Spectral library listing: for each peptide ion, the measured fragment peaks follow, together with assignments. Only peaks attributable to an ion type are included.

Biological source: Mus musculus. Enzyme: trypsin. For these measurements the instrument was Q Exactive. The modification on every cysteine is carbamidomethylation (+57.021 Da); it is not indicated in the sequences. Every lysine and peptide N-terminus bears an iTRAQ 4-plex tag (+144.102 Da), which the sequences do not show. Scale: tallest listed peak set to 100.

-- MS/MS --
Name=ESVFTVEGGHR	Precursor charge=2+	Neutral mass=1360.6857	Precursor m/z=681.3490
110.071	23 = immonium H
145.108	35 = cleaved tag
158.092	11 = y1-NH3+
175.119	78 = y1+
246.157	40 = a1+
274.152	47 = b1+
295.151	11 = y2-NH3+
343.174	12 = b2-H2O+
361.184	61 = b2+
409.194	19 = y4-NH3+
426.220	64 = y4+
432.257	43 = a3+
442.242	17 = b3-H2O+
460.252	52 = b3+
538.237	11 = y5-NH3+
555.263	20 = y5+
579.325	12 = a4+
607.321	24 = b4+
654.332	24 = y6+
672.343	13 = parent-H2O++
690.357	34 = b5-H2O+
708.369	10 = b5+
755.379	58 = y7+
885.423	11 = y8-NH3+
902.448	100 = y8+
1001.516	21 = y9+
1088.548	77 = y10+
Probability: 99%

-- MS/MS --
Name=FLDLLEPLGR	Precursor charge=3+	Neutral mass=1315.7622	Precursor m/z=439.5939
102.055	2 = immonium E
120.081	8 = immonium F
145.108	85 = cleaved tag
158.092	2 = y1-NH3+
175.119	5 = y1+
183.149	4 = int PL-CO
211.144	2 = int PL
215.114	1 = y2-NH3+
221.642	4 = y4++
232.140	4 = y2+
264.183	44 = a1+
292.178	100 = b1+
345.224	5 = y3+
405.262	2 = b2+
442.277	15 = y4+
520.289	23 = b3+
553.309	2 = y5-H2O+
571.322	1 = y5+
605.377	2 = a4+
633.373	5 = b4+
Probability: 99%